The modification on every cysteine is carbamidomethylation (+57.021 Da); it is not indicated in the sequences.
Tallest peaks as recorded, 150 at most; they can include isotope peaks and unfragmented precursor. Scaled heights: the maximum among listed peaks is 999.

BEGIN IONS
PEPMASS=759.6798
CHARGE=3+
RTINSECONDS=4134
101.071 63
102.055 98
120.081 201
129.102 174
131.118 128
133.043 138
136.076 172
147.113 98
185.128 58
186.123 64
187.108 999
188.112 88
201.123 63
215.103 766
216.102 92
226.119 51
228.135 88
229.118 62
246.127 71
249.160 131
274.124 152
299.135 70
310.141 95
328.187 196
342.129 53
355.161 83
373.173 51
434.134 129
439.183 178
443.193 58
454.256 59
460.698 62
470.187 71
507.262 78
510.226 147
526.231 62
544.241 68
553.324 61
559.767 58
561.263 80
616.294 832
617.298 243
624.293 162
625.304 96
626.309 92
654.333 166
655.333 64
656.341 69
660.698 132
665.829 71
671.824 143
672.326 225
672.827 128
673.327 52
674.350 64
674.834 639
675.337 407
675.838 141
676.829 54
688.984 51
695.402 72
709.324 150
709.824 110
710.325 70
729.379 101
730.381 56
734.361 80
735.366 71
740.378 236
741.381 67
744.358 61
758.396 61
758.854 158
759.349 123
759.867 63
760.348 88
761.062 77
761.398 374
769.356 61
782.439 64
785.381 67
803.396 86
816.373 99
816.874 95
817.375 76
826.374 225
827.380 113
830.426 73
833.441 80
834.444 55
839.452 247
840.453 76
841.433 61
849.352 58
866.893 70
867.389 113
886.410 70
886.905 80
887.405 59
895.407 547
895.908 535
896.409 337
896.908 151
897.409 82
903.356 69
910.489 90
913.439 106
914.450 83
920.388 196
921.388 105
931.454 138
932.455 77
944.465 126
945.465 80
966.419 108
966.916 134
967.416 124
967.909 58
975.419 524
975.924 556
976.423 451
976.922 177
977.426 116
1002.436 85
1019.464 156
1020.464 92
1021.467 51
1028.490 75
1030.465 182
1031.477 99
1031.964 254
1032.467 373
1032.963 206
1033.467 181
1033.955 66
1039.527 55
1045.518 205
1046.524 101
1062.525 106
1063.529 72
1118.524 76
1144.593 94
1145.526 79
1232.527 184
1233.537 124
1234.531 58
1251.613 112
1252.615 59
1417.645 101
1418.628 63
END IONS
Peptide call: DVLCGTDVGKSDGFGDFSCLK
Certainty: 99%
Modified residues: only the fixed ones
Mass error: +3.8 ppm
Share of listed intensity explained: 47%
Backbone bonds with an ion: 13 of 20
Protein: Transcriptional repressor NF-X1 (NFX1, Q12986)
Species: Homo sapiens
Fragment annotation: 120.081 is imm. F, 129.102 is y1-H2O+, 133.043 is imm. C(cam), 147.113 is y1+, 187.108 is a2+, 188.112 is a2+ M+1, 215.103 is b2+, 328.187 is b3+, 373.173 is GTDV internal, 434.134 is CGTD internal, 507.262 is y4+, 654.333 is y5+, 655.333 is y5+ M+1, 709.324 is y13++, 709.824 is y13++ M+1, 710.325 is y13++ M+2, 769.356 is y6+, 816.373 is y15++, 816.874 is y15++ M+1, 817.375 is y15++ M+2, 826.374 is y7+, 827.380 is y7+ M+1, 866.893 is y16++, 867.389 is y16++ M+1, 886.410 is y17-H2O++, 886.905 is y17-H2O++ M+1, 887.405 is y17-H2O++ M+2, 895.407 is y17++, 895.908 is y17++ M+1, 896.409 is y17++ M+2, 896.908 is y17++ M+3, 920.388 is b18-H2O++, 966.419 is y18-H2O++, 966.916 is y18-H2O++ M+1, 967.416 is y18-H2O++ M+2, 967.909 is y18-H2O++ M+3, 975.419 is y18++, 975.924 is y18++ M+1, 976.423 is y18++ M+2, 976.922 is y18++ M+3, 1030.465 is y9+, 1031.477 is y9+ M+1, 1031.964 is y19++, 1032.467 is y19++ M+1, 1032.963 is y19++ M+2, 1033.467 is y19++ M+3, 1232.527 is y11+, 1233.537 is y11+ M+1, 1234.531 is y11+ M+2, 1417.645 is y13+

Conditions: Source species: Homo sapiens. Experimental condition: extract: whole proteome; method: triplex SILAC (light/medium/heavy), basic reversed-phase fractionation, Q Exactive; silac mix: light DMSO, medium lenalidomide 1 uM, heavy lenalidomide 10 uM; fraction: 05. Proteins were subjected to digestion with trypsin. Note that fragmentation was by HCD.